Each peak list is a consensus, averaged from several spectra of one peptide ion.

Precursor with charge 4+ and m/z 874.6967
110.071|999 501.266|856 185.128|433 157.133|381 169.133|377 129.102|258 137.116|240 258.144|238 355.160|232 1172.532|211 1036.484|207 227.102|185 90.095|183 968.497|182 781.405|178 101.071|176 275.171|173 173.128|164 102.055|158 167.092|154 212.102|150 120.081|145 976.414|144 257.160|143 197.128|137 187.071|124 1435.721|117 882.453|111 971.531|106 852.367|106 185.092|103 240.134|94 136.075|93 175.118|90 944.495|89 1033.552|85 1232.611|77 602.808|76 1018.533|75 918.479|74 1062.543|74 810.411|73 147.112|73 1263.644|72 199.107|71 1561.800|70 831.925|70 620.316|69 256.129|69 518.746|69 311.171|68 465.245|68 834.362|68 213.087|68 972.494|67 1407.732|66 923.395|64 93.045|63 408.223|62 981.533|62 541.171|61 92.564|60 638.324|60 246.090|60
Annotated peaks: 147.11 (y_1 +K); 275.17 (y_2 +Q); 501.27 (y_4 +PE); 638.32 (y_5 +H); 810.41 (y_7 +TA); 1561.80 (y_15); 781.41 (y_15(2+)); 831.93 (y_16(2+) +T); 882.45 (y_17(2+) +T); 968.50 (y_19(2+) +TA); 185.13 (b_2 +LA); 1036.48 (b_9); 518.75 (b_9(2+)); 1232.61 (b_11 +PV); 129.10 (y_1-H2O); 257.16 (y_2-H2O); 258.14 (y_2-NH3); 620.32 (y_5-H2O); 972.49 (b_9-CH4SO); 157.13 (a_2); 169.13 (internal PV-CO); 185.09 (internal PS); 187.07 (internal EG); 197.13 (internal PV); 199.11 (internal TP); 227.10 (internal PE); 355.16 (internal PEQ); 101.07 (imm Q); 102.06 (imm E); 110.07 (imm H); 120.08 (imm F)
Sequence: LAEGNFRTM(+15.99)PVQTVTATTPSGSRPAVTAHPEQK, good, 90%
Formula: C149H243N45O50S
Intensity explained: 67%
Protein match: Protein TraV (traV, P41069)
Protein positions: 65-97
Protein's organism: Escherichia coli

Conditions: The biological source of the sample is Escherichia coli. Fragmentation = HCD.